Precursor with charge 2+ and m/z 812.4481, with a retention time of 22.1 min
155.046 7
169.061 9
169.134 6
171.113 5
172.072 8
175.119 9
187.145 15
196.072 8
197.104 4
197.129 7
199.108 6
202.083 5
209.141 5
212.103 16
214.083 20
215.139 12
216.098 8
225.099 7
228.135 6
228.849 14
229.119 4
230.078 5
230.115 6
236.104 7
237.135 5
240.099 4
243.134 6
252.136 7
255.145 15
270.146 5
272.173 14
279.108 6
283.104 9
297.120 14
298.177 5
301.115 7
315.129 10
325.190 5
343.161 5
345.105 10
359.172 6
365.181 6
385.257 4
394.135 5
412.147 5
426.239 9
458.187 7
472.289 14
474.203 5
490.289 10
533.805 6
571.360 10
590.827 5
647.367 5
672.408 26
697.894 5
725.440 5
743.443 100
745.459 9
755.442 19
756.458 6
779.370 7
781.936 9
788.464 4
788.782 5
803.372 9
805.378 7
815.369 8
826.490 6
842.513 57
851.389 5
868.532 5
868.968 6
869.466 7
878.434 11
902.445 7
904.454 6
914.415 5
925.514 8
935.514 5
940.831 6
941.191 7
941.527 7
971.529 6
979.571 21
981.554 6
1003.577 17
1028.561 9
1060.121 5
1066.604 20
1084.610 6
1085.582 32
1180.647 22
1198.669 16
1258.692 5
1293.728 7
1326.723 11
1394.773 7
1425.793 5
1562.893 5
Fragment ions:
  175.119 y1 +R
  755.442 y7
  868.532 y8 +I
  1028.561 y9 +C[+57.0215]
  1085.582 y10 +G
  1198.669 y11 +L
  1326.723 y12 +Q
  1425.793 y13 +V
  199.108 b2 +TP
  298.177 b3 +V
  426.239 b4 +Q
  869.466 b8
  1180.647 y11-H2O
  590.827 y11-H2O 2+
  171.113 a2
Possible peptides:
1. TPVQLGC[+57.0215]IPAILEGR, 99%
Modified residues: carbamidomethylation on C7
Chemical formula: C71H122N20O21S
Monoisotopic mass: 1622.8814 Da
Mass error: +0.1 ppm
Bonds covered: 8 of 14
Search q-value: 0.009
Protein: Probable ATP-dependent RNA helicase DDX49 (DDX49, Q9Y6V7)
Residues: 26-40
Species: Homo sapiens
Observed mass: 1622.882 Da
Cleavage: one end was not made by the enzyme
Residues the ladder does not order: T1-P2, P9-G14

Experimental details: The sample was sourced from Homo sapiens. The sample: strain: HHL5; material: hepatocyte cell line cells; treatment: oleic acid/palmitic acid; time: 24 h; extract: anti-Flag immunoprecipitation, SDS-PAGE lane. enzyme=trypsin. Spectra from Orbitrap Exploris 480, fragmentation method HCD.